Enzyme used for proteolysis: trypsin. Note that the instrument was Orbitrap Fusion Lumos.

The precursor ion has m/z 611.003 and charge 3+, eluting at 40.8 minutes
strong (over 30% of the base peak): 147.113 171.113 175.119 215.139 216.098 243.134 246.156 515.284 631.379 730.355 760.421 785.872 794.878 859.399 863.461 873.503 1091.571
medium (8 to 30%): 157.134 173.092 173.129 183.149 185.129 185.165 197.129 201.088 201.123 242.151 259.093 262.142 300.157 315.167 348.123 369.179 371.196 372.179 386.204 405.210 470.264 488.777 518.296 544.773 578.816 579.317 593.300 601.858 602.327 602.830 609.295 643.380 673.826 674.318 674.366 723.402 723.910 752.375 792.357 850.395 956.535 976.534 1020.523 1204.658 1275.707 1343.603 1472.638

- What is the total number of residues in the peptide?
  18 residues.

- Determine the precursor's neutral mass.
  Take the m/z, subtract 1.00728, multiply what remains by 3, and you get 1829.987 Da.

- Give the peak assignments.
  y1 at 147.113 | b2 at 171.113 | int. VAA at 242.151 | y2 at 262.142 | int. ALD at 300.157 | int. SQV at 315.167 | b4-NH3 at 369.179 | b4 at 386.204 | y9++ at 488.777 | y5 at 515.284 | y11++ at 602.830 | y6 at 643.380 | y14++ at 723.402 | y14++ iso1 at 723.910 | y8 at 863.461 | y9 at 976.534 | y10 at 1091.571 | y11 at 1204.658 | y12 at 1275.707

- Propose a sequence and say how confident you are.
  VASQVAALDIGYKPGVDK, probability 99%

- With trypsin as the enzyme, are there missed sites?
  There are none.

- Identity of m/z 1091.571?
  Identity of m/z 1091.571: y10 - the last 10 residues (DIGYKPGVDK), charge 1+.

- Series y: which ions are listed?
  y1, y2, y5, y6, y8, y9, y10, y11, y12 and y14.